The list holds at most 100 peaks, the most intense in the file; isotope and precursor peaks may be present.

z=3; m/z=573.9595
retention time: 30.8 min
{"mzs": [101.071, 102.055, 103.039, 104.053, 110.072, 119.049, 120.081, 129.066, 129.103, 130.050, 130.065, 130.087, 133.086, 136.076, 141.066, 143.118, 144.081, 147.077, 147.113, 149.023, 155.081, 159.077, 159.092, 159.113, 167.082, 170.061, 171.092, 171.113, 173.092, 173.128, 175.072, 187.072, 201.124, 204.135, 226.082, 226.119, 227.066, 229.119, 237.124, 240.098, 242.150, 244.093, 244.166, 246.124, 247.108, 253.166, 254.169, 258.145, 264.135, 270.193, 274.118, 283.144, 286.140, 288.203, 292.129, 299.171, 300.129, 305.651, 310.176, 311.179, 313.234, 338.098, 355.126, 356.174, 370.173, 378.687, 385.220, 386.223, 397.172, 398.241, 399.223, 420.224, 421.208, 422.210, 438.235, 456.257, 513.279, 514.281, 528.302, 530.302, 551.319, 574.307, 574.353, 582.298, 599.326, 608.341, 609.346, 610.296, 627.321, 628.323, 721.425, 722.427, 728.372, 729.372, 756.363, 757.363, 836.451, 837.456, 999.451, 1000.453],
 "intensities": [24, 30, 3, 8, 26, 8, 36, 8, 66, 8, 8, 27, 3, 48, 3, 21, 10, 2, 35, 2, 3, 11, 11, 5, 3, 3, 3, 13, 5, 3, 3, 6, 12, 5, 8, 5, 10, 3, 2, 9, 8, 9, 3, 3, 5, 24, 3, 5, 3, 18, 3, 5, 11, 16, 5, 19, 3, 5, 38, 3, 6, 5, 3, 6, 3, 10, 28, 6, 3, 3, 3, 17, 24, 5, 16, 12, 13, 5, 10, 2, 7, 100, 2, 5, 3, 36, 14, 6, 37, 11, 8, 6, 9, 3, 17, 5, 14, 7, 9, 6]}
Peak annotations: 129.103: y1-H2O; 136.076: imm Y; 310.176: y2; 627.321: b6; 608.341: y5; 147.113: y1; 102.055: imm E; 385.220: b3; 130.087: y1-NH3; 101.071: imm Q; 253.166: b2-NH3; 421.208: y3-NH3; 143.118: internal-LG-CO; 299.171: internal-GIQ; 270.193: b2; 756.363: b7; 420.224: y3-H2O; 438.235: y3; 609.346: y5 isotope; 836.451: y7; 171.113: internal-LG; 513.279: b5; 201.124: internal-DL-CO; 456.257: b4; 286.140: internal-DLG; 628.323: b6 isotope; 159.077: internal-N(deam)A-CO; 378.687: b7++; 728.372: a7; 999.451: b9; 244.093: internal-NE; 129.066: internal-AG; 226.082: internal-NE-H2O; 242.150: internal-IQ; 721.425: y6; 837.456: y7 isotope; 551.319: y4; 610.296: b6-NH3; 187.072: internal-N(deam)A; 386.223: b3 isotope; 1000.453: b9 isotope; 722.427: y6 isotope; 305.651: b6-NH3++; 757.363: b7 isotope; 292.129: internal-QY; 514.281: b5 isotope; 422.210: y3-NH3 isotope; 254.169: b2-NH3 isotope; 264.135: internal-QY-CO; 229.119: internal-DL; 370.173: b7-NH3++; 399.223: internal-DLGI; 599.326: a6; 311.179: y2 isotope; 729.372: a7 isotope; 147.077: y2-NH3++
Interpretation: LRN(deam)AGNEQDLGIQYK
Certainty: high
Other contenders: none
Modifications: deamidation on N3
Monoisotopic mass: 1718.8588 Da
Mass error: -1.2 ppm
Intensity explained: 68%
Bonds covered: 13 of 14
From protein: Catenin alpha-1 (Ctnna1, P26231)
Organism: Mus musculus
Stretches of unproven order: L1-R2

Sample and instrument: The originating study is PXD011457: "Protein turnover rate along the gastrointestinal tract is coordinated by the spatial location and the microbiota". The sample is from Mus musculus. Digested with trypsin. Dissociation method: HCD.